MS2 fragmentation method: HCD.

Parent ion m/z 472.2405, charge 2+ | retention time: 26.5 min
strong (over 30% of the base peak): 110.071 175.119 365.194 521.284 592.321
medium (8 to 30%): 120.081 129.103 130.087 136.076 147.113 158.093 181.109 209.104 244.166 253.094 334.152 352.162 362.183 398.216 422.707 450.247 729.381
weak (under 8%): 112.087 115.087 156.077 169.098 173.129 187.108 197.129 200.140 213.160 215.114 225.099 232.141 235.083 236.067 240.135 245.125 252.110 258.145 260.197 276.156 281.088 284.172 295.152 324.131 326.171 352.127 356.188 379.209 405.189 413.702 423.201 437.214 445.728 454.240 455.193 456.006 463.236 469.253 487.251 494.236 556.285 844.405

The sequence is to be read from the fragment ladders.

The 2+ precursor ion, m/z 472.2405, has neutral mass 942.466 Da.

Here is the y series, read from the C-terminus and starting from water plus a proton (19.018):
y1 175.119: +156.101 = R
y2 232.141: +57.022 = G
y3 379.209: +147.068 = F
y4 450.247: +71.038 = A
y5 521.284: +71.037 = A
y6 592.321: +71.037 = A
y7 729.381: +137.060 = H
y8 844.405: +115.024 = D
Between the last y ion and the whole peptide (MH+): 99.07 = V

b ladder, starting at 1.007 for a proton, read from the N-terminus:
b ion 352.162: +351.155 = residues not identified by this step
b ion 423.201: +71.039 = A
b ion 494.236: +71.035 = A

The matched peptide reads VDHAAAFGR and has a calculated mass of 942.467 Da.

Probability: 99%
Identified fragments:
mz,ion
110.071,imm H
112.087,imm R-NH3
120.081,imm F
158.093,y1-NH3
175.119,y1
181.109,internal HA-CO
187.108,a2
209.104,internal HA
215.114,y2-NH3
225.099,internal DH-CO
232.141,y2
253.094,internal DH
324.131,internal DHA
334.152,b3-H2O
352.162,b3
362.183,y3-NH3
365.194,y7^2+
379.209,y3
405.189,b4-H2O
413.702,y8-H2O^2+
422.707,y8^2+
423.201,b4
450.247,y4
463.236,precursor-H2O^2+
494.236,b5
521.284,y5
592.321,y6
729.381,y7
844.405,y8